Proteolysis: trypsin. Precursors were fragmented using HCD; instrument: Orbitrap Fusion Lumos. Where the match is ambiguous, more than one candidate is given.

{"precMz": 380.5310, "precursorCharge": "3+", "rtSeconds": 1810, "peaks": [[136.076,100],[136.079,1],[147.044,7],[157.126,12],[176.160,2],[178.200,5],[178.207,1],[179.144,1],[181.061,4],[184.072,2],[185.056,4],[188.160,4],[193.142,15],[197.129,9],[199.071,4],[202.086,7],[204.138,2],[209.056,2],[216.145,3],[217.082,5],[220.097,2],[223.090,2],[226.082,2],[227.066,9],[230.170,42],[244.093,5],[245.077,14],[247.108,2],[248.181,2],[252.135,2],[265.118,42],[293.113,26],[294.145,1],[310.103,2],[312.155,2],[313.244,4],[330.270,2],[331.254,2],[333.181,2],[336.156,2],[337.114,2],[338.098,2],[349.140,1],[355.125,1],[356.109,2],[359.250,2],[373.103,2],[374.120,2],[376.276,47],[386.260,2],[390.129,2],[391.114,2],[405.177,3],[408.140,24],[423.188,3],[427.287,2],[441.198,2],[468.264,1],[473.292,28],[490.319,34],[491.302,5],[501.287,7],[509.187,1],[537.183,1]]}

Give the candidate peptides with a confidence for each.
YEDEINK(tmt)
Assignment confidence: 95%
Also possible: nothing close

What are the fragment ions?
136.08  immonium Y
217.08  internal ED-CO
227.07  internal ED-H2O
230.17  whole tag
245.08  internal ED
265.12  a2
293.11  b2
356.11  internal EDE-H2O
359.25  y1-NH3
374.12  internal EDE
376.28  y1
390.13  b3-H2O
408.14  b3
473.29  y2-NH3
490.32  y2
509.19  a4
537.18  b4

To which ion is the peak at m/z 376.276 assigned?
Peak m/z 376.276 -> y1: the last residue (K), charge 1+.

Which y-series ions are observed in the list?
y1 and y2.